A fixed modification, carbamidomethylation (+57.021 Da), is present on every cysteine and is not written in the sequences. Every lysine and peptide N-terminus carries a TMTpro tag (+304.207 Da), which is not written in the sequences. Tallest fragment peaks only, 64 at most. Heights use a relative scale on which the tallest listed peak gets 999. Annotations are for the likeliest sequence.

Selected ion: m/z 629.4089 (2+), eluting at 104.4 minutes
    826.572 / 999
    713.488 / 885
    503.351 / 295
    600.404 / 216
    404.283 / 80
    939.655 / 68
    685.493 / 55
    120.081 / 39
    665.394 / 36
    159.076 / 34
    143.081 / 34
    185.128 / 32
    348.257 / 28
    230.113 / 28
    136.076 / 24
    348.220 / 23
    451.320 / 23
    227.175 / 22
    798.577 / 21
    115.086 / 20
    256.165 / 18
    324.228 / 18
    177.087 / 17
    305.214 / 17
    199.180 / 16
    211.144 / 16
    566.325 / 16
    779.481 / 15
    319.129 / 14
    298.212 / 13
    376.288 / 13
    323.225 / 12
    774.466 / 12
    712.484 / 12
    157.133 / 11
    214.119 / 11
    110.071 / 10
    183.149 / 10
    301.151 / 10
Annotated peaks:
int AA-28 115.09
int AA 143.08
int LA-28 157.13
y2-18 159.08
y2 177.09
int PI-28 183.15
int LA 185.13
int IL-28 199.18
int PI 211.14
int AAA 214.12
int IL 227.18
y3-18 230.11
int LAA 256.17
int LLA 298.21
y4-18 301.15
cleaved tag 305.21
int PIL 324.23
a1 376.29
b1 404.28
b2 503.35
b3 600.40
a4 685.49
b4 713.49
a5 798.58
b5 826.57
b6 939.66
Peptide call: VVPILLAAAS [99%]
Molecular formula: C53[13C]7H105N11[15N]2O15; Calculated monoisotopic mass: 1256.8029 Da; Cleavages seen: 7 of 9; Taxon: Rattus norvegicus; Neutral mass: 1256.803 Da; Termini: one end was not made by the enzyme

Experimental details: Biological source: Rattus norvegicus. Digestion of the proteins employed trypsin. Spectra from Q Exactive HF.